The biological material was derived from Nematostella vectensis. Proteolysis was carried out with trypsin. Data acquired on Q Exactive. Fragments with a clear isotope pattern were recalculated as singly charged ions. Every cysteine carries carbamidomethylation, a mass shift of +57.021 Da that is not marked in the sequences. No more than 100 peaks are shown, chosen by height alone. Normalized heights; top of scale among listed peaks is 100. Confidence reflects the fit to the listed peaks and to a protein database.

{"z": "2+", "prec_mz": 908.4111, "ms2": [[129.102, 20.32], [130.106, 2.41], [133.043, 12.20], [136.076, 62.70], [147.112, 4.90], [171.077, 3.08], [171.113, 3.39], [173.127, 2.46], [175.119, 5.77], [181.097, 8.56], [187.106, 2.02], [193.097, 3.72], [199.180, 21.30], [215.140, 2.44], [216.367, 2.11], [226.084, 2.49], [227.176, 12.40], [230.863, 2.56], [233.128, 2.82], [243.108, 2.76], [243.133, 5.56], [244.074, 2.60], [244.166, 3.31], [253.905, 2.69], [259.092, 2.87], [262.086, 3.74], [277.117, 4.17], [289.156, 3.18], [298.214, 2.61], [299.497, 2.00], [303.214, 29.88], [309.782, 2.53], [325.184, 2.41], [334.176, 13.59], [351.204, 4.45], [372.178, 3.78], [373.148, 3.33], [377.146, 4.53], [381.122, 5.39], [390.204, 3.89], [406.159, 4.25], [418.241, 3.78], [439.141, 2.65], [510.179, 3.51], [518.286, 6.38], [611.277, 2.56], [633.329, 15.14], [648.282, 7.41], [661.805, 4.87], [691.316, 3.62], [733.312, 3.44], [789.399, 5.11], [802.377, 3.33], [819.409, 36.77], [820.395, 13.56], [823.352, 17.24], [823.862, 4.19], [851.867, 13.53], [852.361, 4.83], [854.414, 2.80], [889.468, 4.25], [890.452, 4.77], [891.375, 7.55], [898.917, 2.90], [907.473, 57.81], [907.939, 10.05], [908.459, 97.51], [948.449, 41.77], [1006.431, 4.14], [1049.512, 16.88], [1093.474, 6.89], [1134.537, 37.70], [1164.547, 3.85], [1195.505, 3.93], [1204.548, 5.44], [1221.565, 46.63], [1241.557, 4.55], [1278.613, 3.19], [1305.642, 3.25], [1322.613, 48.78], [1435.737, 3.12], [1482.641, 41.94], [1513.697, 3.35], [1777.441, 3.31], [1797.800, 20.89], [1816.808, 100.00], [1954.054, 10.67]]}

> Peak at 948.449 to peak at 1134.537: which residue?
The step is 186.088; tryptophan (W) has residue mass 186.079 and matches it.

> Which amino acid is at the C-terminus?
Lysine, i.e. K.

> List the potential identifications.
IGYCTSWEWNTDRK
Match probability: 0.99

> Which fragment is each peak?
147.11: y1, 303.21: y2, 418.24: y3, 633.33: y5, 819.41: y6, 948.45: y7, 1134.54: y8, 1221.57: y9, 1322.61: y10, 661.81: y10^2, 1482.64: y11, 823.35: y12^2, 851.87: y13^2, 171.11: b2, 334.18: b3, 129.10: y1-18, 802.38: y6-17, 1204.55: y9-17, 733.31: y11-17^2, 244.07: int(CT-18), 262.09: int(CT), 381.12: int(GYC), 133.04: immonium C(cam), 136.08: immonium Y, 130.11: y1-18 iso1, 852.36: y13^2 iso1

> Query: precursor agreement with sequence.
Error +1.7 ppm vs. calculated m/z 908.4096.